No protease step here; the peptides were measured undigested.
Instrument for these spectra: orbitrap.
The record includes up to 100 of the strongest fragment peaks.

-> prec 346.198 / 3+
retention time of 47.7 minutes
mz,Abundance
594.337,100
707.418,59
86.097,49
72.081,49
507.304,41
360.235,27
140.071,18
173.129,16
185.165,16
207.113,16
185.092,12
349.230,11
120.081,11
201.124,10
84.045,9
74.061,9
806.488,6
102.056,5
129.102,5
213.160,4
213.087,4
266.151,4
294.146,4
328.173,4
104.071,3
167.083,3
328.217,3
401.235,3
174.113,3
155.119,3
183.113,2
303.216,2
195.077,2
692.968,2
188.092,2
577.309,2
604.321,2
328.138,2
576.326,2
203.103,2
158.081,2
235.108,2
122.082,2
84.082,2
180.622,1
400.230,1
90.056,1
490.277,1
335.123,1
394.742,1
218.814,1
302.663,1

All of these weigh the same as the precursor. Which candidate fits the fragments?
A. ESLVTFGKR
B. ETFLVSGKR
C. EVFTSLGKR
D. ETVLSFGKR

ETVLSFGKR, listed as D.

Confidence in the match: near certain, 99%
Fragment annotation:
m/z 594.337: y(5)
m/z 707.418: y(6)
m/z 86.097: imm(L/I)
m/z 72.081: imm(V)
m/z 507.304: y(4)
m/z 360.235: y(3)
m/z 173.129: internal TV-28
m/z 185.165: internal VL-28
m/z 207.113: internal SF-28
m/z 120.081: imm(F)
m/z 201.124: internal TV
m/z 84.045: imm(E-18)
m/z 74.061: imm(T)
m/z 806.488: y(7)
m/z 102.056: a(1)
m/z 213.160: internal VL
m/z 213.087: b(2)-18
m/z 183.113: internal TV-18
m/z 303.216: y(2)
m/z 577.309: y(5)-17
m/z 576.326: y(5)-18
m/z 203.103: a(2)
m/z 235.108: internal SF
m/z 84.082: imm(K-17)
m/z 180.622: y(3)(2+)
m/z 490.277: y(4)-17
m/z 394.742: y(7)-18(2+)